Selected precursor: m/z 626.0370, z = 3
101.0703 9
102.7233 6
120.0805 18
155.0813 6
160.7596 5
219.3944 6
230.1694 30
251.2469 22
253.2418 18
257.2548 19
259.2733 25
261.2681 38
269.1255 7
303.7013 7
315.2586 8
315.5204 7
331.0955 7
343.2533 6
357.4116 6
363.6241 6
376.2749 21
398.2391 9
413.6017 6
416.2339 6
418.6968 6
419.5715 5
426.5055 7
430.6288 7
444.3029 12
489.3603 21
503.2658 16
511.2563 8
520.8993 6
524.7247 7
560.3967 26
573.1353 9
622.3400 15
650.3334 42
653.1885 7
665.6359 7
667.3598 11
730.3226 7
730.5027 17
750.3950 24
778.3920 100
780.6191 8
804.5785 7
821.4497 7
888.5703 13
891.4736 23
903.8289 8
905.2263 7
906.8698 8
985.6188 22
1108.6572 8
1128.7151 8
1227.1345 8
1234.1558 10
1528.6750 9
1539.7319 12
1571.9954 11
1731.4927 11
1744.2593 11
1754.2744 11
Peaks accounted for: y1 (376.2749), y2 (489.3603), y3 (560.3967), y5 (730.5027), y7 (888.5703), y8 (985.6188), b2 (416.2339), b3 (503.2658), b4 (650.3334), b5 (778.3920), b6 (891.4736), a4 (622.3400), a5 (750.3950), imm Q (101.0703), imm F (120.0805), cleaved tag (230.1694)
Sequence: [TMT6plex]-ADSFQIPGTGLALK[TMT6plex], confident
Modified residues: a TMT 6/10/11-plex tag on the N-terminus and a TMT 6/10/11-plex tag on K14; Precursor mass error: +1.1 ppm; Matched intensity: 47%; Bonds covered: 10 of 13; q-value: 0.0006; From protein: Uncharacterized protein (MGAL_10B013248, A0A8B6HHL6); Organism: Mytilus galloprovincialis; Residues whose order the peaks leave open: A1-D2, G8-T9, G10-L11

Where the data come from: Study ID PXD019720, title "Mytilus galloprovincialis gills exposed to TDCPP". Species: Mytilus galloprovincialis. Sample conditions: run type: fraction series; material: gills; mixed conditions: control, solvent control (acetone) and TDCPP 10 µg/L at 7 and 28 days; extract: high pH reversed-phase peptide fraction; fraction: fraction 7. Digested with trypsin. Acquired on LTQ Orbitrap Elite.